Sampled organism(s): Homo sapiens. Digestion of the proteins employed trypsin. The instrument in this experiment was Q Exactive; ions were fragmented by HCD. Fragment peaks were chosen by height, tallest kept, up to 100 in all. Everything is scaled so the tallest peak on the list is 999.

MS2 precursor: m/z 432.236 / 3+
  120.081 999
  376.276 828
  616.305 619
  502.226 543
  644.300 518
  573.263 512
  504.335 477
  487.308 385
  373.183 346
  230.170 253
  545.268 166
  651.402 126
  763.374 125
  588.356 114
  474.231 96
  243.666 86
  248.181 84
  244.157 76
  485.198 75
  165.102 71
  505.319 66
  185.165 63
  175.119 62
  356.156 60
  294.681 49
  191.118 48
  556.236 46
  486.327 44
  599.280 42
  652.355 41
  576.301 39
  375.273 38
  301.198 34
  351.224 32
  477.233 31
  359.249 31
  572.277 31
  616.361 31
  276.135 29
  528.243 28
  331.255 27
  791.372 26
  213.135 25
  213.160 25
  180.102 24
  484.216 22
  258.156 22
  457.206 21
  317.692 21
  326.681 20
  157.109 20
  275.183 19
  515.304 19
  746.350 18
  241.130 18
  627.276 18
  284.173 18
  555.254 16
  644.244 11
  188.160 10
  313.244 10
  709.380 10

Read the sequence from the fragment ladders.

The uncharged mass of the precursor at m/z 432.236 (3+) is 1293.686 Da.

Starting from water plus a proton (19.018), the y series reads from the C-terminus:
y1 376.276: +357.258 = K(+229.16)
y2 504.335: +128.059 = Q
y3 651.402: +147.067 = F
Step from the final y ion to the whole peptide (MH+): 643.29 = a gap that this step does not resolve

b series, read from the N-terminus, starting from a proton (1.007):
b2 258.156: +257.149 = possibly R + T (order not shown)
b3 373.183: +115.027 = D
b4 502.226: +129.043 = E
b5 573.263: +71.037 = A
b6 644.300: +71.037 = A
b7 791.372: +147.072 = F
From the last b ion to the whole peptide (MH+, less water): 485.31 = possibly K(+229.16) + Q (order not shown)

Result: [257.149 Da]DEAAFQK[TMT6plex], incomplete where a mass is shown.

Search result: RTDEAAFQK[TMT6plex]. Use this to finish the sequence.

257.149 Da is RT, whose residues add up to 257.149.
Whole peptide: calculated 1293.688 Da, measured 1293.686.

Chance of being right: 99%
Fragment matches: 120.081 -> imm F, 230.170 -> cleaved tag, 241.130 -> b2-NH3, 244.157 -> y2-NH3²⁺, 258.156 -> b2, 276.135 -> int FQ, 317.692 -> y3-NH3²⁺, 356.156 -> b3-NH3, 359.249 -> y1-NH3, 373.183 -> b3, 376.276 -> y1, 474.231 -> a4, 484.216 -> b4-H2O, 485.198 -> b4-NH3, 486.327 -> y2-H2O, 487.308 -> y2-NH3, 502.226 -> b4, 504.335 -> y2, 545.268 -> a5, 555.254 -> b5-H2O, 556.236 -> b5-NH3, 573.263 -> b5, 616.305 -> a6, 627.276 -> b6-NH3, 644.300 -> b6, 651.402 -> y3, 763.374 -> a7, 791.372 -> b7